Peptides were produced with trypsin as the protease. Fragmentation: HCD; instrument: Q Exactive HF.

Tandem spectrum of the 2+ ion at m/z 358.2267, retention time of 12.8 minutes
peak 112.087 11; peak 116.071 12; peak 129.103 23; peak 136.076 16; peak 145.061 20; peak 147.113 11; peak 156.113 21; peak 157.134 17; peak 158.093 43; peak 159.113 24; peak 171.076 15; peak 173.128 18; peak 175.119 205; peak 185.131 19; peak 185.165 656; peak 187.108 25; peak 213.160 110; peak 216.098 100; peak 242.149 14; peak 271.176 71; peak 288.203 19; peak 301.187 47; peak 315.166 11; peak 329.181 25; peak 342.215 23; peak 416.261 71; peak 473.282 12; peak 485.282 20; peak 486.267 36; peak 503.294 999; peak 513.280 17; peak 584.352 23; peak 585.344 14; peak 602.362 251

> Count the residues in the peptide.
The peptide has 7 residues.

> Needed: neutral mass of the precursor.
714.439 Da, i.e. (m/z − 1.00728) × 2.

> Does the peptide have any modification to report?
No.

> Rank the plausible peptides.
1) IVSGAIR (confidence 99%)

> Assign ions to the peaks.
[(175.119, "y1"), (288.203, "y2"), (416.261, "y4"), (503.294, "y5"), (602.362, "y6"), (213.160, "b2"), (158.093, "y1-NH3"), (271.176, "y2-NH3"), (342.215, "y3-NH3"), (485.282, "y5-H2O"), (486.267, "y5-NH3"), (584.352, "y6-H2O"), (185.165, "a2"), (145.061, "internal SG"), (159.113, "internal VS-CO"), (187.108, "internal VS"), (216.098, "internal SGA"), (242.149, "internal GAI"), (315.166, "internal VSGA"), (329.181, "internal SGAI"), (112.087, "imm(R-NH3)")]